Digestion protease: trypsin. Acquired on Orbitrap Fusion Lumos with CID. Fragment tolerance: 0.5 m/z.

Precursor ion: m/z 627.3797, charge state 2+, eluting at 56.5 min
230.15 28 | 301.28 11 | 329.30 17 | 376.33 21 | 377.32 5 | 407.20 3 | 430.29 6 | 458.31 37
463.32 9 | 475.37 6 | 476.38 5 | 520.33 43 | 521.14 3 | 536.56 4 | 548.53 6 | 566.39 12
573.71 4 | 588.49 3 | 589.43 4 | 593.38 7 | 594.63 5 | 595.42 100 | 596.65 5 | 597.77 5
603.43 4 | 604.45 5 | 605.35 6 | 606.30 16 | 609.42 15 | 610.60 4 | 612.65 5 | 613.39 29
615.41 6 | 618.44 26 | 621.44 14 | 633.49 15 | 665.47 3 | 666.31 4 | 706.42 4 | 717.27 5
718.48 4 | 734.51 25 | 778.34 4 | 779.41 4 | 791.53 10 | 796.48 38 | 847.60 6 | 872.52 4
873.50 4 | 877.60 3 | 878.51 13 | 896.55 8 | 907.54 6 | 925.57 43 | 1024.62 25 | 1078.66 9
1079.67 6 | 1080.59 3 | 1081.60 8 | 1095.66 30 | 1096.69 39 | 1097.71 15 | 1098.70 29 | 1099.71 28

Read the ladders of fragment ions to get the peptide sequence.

A precursor at m/z 627.3797 with charge 2+ means a neutral mass of 1252.745 Da.

The y ions, taken from the C-terminus, build up from water plus a proton (19.018):
y1 376.33: +357.31 = K(+229.16)
y2 463.32: +86.99 = S
y3 520.33: +57.01 = G
y4 633.49: +113.16 = L/I
y5 796.48: +162.99 = Y
y6 925.57: +129.09 = E
MH+ minus the last y ion: 328.18 = V with the terminal +229.16

The b ions, taken from the N-terminus, build up from a proton (1.007):
b1 329.30: +328.29 = V with the terminal +229.16
b2 458.31: +129.01 = E
b3 621.44: +163.13 = Y
b4 734.51: +113.07 = L/I
b5 791.53: +57.02 = G
b6 878.51: +86.98 = S
Gap from the last b ion to MH+ - H2O: 357.23 = K(+229.16)

This spectrum was matched to (tmt)-VEYLGSK(tmt), which has a computed mass of 1252.743 Da. The mass differences alone cannot distinguish L from I.

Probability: 99%
Assigned peaks:
  376.33 y1 +K(tmt)
  463.32 y2 +S
  520.33 y3 +G
  633.49 y4 +L
  796.48 y5 +Y
  925.57 y6 +E
  329.30 b1 +(tmt)-V
  458.31 b2 +E
  621.44 b3 +Y
  734.51 b4 +L
  791.53 b5 +G
  878.51 b6 +S
  615.41 y4-H2O
  779.41 y5-NH3
  907.54 y6-H2O
  603.43 b3-H2O
  301.28 a1
  430.29 a2
  593.38 a3
  618.44 precursor-H2O^2
  377.32 y1+i
  521.14 y3+i